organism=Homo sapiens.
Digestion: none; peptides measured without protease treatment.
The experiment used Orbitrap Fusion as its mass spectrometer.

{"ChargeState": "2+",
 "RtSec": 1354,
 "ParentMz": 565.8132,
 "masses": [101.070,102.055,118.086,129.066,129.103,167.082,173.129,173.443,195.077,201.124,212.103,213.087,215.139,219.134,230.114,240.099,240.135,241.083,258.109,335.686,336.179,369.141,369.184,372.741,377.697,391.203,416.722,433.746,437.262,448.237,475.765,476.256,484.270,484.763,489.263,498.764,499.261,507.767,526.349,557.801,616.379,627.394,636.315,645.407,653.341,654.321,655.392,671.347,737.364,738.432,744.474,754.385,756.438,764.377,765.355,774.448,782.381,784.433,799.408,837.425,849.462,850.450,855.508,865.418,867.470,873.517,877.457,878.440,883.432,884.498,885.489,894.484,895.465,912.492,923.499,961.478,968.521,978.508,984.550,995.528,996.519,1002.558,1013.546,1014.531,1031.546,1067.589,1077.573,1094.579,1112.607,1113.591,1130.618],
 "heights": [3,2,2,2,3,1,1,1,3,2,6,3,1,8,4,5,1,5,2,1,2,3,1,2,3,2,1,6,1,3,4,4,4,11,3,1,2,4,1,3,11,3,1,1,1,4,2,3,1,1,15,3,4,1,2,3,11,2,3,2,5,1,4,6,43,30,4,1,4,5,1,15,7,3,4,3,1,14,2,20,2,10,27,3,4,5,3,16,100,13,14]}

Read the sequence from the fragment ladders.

The neutral mass calculated from the precursor m/z 565.8132 and charge 2+ is 1129.612 Da.

y ions: C-terminus first, starting mass water plus a proton (19.018):
y1 118.086: +99.068 = V
y2 219.134: +101.048 = T
y? 616.379: +397.245 = residues left unassigned
y? 744.474: +128.095 = K
y? 873.517: +129.043 = E
y? 1002.558: +129.041 = E
What is left from the last y ion to MH+: 128.06 = Q

Beginning at a proton (1.007), read the b ions from the N-terminus:
b2 258.109: +257.102 = a gap that could be A + W, or E + Q
b? 671.347: +413.238 = residues left unassigned
b? 799.408: +128.061 = Q
b? 912.492: +113.084 = L/I
b? 1013.546: +101.054 = T
Last b ion to MH+ minus water: 99.06 = V

Given the precursor mass, the b ion at 671.347 and the y ion at 616.379 break bonds that are 156.10 apart: R

The spectrum is assigned to QEEKRQLTV, calculated mass 1129.609 Da. Note that the steps do not separate L from I.

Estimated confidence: near certain, 99%
Annotation: a1+ (101.070); imm. E (102.055); y1+ (118.086); y2-H2O+ (201.124); y2+ (219.134); a2+ (230.114); b2-H2O+ (240.099); b2-NH3+ (241.083); b2+ (258.109); b5++ (336.179); b3-H2O+ (369.141); y6++ (372.741); b6-H2O++ (391.203); y7++ (437.262); b7-NH3++ (448.237); b8-NH3++ (498.764); internal KRQL (526.349); y5+ (616.379); b5-H2O+ (653.341); b5-NH3+ (654.321); b5+ (671.347); y6+ (744.474); b6-NH3+ (782.381); b6+ (799.408); y7-H2O+ (855.508); y7+ (873.517); a7+ (884.498); b7-H2O+ (894.484); b7-NH3+ (895.465); b7+ (912.492); y8-H2O+ (984.550); b8-H2O+ (995.528); b8-NH3+ (996.519); y8+ (1002.558); b8+ (1013.546); precursor+ (1130.618)